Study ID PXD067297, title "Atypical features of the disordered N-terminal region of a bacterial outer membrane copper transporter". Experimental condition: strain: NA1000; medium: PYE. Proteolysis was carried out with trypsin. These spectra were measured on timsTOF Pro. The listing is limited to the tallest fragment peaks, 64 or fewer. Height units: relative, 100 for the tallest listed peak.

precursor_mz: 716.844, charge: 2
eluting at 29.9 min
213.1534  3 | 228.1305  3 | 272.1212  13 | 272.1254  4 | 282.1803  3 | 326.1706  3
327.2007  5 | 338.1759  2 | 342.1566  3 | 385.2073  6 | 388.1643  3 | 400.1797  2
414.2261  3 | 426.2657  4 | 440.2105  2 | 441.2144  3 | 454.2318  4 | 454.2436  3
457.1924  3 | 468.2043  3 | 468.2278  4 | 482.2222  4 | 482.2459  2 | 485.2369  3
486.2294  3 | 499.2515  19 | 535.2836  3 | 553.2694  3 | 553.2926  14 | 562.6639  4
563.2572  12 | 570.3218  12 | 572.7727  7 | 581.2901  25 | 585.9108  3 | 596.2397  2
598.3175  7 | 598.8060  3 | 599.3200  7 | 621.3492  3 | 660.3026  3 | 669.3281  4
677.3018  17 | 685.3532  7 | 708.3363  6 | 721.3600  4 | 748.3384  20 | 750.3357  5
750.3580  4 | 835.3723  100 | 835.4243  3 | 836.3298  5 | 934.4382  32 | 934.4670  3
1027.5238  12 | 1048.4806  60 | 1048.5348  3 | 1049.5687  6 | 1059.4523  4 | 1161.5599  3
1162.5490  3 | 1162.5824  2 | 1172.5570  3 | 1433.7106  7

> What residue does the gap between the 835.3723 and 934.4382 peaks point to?
The gap equals 99.0659 and corresponds to valine (V), which has a residue mass of 99.0684.

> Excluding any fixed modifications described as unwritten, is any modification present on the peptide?
Yes, carbamidomethylation on C10.

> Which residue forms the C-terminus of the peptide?
R, that is, arginine.

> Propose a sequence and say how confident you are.
DGVLNVSANC[Carbamidomethyl]IDR (0.99)

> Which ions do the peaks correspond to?
272.1254 = b3 | 327.2007 = internal-VLN | 385.2073 = b4 | 388.1643 = internal-NC[Carbamidomethyl]I | 482.2222 = b5-NH3 | 499.2515 = b5 | 563.2572 = y4 | 570.3218 = a6 | 572.7727 = y10-NH3++ | 581.2901 = y10++ | 598.3175 = b6 | 677.3018 = y5 | 685.3532 = b7 | 708.3363 = precursor-NH3++ | 748.3384 = y6 | 835.3723 = y7 | 934.4382 = y8 | 1048.4806 = y9 | 1161.5599 = y10

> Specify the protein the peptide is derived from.
Acetyl-coenzyme A synthetase (acsA, Q9A2I0), residues 73 to 85.

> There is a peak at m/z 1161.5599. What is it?
m/z 1161.5599 = y10; the last 10 residues (LNVSANCIDR), charge 1+.

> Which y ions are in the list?
y4, y5, y6, y7, y8, y9 and y10.

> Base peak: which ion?
At m/z 835.3723 the ion is y7, which denotes the last 7 residues (SANCIDR), charge 1+.